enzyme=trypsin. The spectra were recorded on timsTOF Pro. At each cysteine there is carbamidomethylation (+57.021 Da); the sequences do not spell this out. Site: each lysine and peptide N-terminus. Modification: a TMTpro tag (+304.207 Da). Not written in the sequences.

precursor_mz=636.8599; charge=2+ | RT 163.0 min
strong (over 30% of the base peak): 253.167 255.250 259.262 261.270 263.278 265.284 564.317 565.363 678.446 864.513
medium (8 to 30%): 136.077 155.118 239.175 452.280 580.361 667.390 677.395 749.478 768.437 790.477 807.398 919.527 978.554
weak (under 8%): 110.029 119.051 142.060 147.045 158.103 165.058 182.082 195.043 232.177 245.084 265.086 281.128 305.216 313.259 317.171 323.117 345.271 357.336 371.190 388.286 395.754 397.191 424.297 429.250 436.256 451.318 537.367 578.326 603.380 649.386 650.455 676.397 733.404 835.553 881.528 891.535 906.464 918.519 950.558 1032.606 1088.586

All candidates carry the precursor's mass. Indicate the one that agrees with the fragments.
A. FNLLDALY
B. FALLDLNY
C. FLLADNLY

Option C, FLLADNLY. How many b and y ions match? 3 for A, 4 for B and 7 for C.

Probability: 0.99
Labelled peaks: 182.082 y_1, 452.280 b_1, 565.363 b_2, 678.446 b_3, 749.478 b_4, 864.513 b_5, 978.554 b_6, 537.367 a_2, 650.455 a_3, 950.558 a_6, 136.077 imm Y